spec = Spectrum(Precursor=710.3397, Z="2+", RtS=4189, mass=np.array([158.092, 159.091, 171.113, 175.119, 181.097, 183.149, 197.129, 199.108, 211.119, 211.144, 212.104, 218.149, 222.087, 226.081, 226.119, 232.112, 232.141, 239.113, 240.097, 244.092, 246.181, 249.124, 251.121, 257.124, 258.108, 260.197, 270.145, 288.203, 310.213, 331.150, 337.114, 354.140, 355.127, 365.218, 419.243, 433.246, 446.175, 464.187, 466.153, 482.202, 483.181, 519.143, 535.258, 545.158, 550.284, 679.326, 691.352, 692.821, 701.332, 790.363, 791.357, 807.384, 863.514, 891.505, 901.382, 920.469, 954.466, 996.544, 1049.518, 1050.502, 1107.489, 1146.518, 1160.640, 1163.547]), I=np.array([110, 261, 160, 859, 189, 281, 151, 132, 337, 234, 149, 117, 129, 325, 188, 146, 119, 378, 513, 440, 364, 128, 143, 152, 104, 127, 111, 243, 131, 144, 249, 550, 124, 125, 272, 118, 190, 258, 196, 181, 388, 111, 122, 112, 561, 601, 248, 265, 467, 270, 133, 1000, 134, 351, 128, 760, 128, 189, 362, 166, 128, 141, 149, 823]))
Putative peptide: QQNELQEMMIR - very high, 99%
Molecular formula: C57H98N18O20S2; Calculated monoisotopic mass: 1418.6646 Da; Precursor error: +0.2 ppm; Bond coverage: 9 of 10
Matched peaks:
y1+	175.119
y2+	288.203
y3+	419.243
y4+	550.284
y5+	679.326
y6+	807.384
y7+	920.469
y8+	1049.518
y9+	1163.547
b2+	257.124
y1-NH3+	158.092
y6-NH3+	790.363
y9-NH3+	1146.518
b2-H2O+	239.113
b2-NH3+	240.097
b3-NH3+	354.140
b4-H2O+	482.202
b4-NH3+	483.181
prec-H2O++	701.332
internal NE-H2O	226.081
internal NE	244.092
internal QE	258.108

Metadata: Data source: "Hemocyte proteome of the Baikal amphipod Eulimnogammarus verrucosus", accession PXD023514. Sample conditions: organism: Eulimnogammarus verrucosus; material: hemocytes. The proteins had been digested by trypsin. These spectra were measured on Q Exactive.